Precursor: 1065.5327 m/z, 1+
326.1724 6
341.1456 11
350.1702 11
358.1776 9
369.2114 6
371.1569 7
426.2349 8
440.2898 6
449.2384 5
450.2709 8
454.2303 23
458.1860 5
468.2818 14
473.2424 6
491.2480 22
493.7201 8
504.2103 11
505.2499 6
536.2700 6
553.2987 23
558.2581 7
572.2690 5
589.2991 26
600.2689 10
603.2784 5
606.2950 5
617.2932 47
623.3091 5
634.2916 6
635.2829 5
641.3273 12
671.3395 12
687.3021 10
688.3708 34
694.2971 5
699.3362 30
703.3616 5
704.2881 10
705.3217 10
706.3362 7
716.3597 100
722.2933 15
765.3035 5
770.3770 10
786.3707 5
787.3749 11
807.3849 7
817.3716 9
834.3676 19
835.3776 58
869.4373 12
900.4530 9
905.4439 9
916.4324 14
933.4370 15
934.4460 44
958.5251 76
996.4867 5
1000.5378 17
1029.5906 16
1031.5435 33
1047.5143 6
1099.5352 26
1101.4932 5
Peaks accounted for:
y3 350.1702
y4 449.2384
b4 504.2103
b5 617.2932
b6 716.3597
b8 900.4530
b5-NH3 600.2689
b6-NH3 699.3362
a5 589.2991
a6 688.3708
prec-H2O 1047.5143
internal PEN 341.1456
internal PENI 454.2303
internal PENIV 553.2987
Match: YPENIVPSF
Probability: 0.98
Modifications: none
Formula: C51H72N10O15
Theoretical neutral mass: 1064.5179 Da
Precursor mass error: +7.1 ppm
Share of listed intensity explained: 35%
Backbone bonds with an ion: 4 of 8
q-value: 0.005
Protein match: TRAF-type zinc finger domain-containing protein 1 (TRAFD1, O14545)
Residues the ladder does not order: Y1-N4, P7-S8

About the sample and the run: Organism(s): Homo sapiens. Sample conditions: strain: C1R.B*35:01; material: B-lymphoblastoid cells; genotype: transfected with HLA-B*35:01; treatment: uninfected; extract: HLA class I peptides immunopurified with W6/32 antibody; fraction: pool 6. No protease digestion was performed before the peptides were measured. The spectra were recorded on Q Exactive.